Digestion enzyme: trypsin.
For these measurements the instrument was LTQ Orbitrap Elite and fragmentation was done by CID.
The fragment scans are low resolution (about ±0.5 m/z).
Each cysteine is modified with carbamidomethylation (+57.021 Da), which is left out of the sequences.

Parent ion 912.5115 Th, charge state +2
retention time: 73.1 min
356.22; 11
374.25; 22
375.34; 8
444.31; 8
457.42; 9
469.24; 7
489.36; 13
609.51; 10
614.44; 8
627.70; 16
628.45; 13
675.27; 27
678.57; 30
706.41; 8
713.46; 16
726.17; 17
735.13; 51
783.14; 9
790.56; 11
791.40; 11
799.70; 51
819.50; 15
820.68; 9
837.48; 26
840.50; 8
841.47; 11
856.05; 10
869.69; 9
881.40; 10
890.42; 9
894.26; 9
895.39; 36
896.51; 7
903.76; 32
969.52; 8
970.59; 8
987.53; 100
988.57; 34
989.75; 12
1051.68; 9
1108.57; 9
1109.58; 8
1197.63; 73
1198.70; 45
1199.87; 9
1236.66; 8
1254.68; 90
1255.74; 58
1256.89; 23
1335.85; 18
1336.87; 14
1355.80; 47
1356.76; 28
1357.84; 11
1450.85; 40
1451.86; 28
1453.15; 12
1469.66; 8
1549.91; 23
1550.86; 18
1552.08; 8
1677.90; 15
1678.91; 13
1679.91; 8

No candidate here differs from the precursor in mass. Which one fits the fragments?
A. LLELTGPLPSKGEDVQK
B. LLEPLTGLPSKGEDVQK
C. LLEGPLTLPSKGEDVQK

Answer: A (LLELTGPLPSKGEDVQK).

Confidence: 0.99
Fragment matches:
374.25 y3
489.36 y4
675.27 y6
890.42 y8
987.53 y9
1197.63 y11
1254.68 y12
1355.80 y13
678.57 y13++
735.13 y14++
799.70 y15++
856.05 y16++
356.22 b3
469.24 b4
837.48 b8
1335.85 b13
1450.85 b14
1549.91 b15
1677.90 b16
969.52 y9-H2O
970.59 y9-NH3
1236.66 y12-H2O
790.56 y15-H2O++
609.51 b6-H2O
706.41 b7-H2O
819.50 b8-H2O
726.17 y14-H2O++ or b14++
903.76 parent-H2O++
375.34 y3 iso1
820.68 b8-H2O iso1
988.57 y9 iso1
1198.70 y11 iso1
1255.74 y12 iso1
1336.87 b13 iso1
1356.76 y13 iso1
1451.86 b14 iso1
1550.86 b15 iso1
1678.91 b16 iso1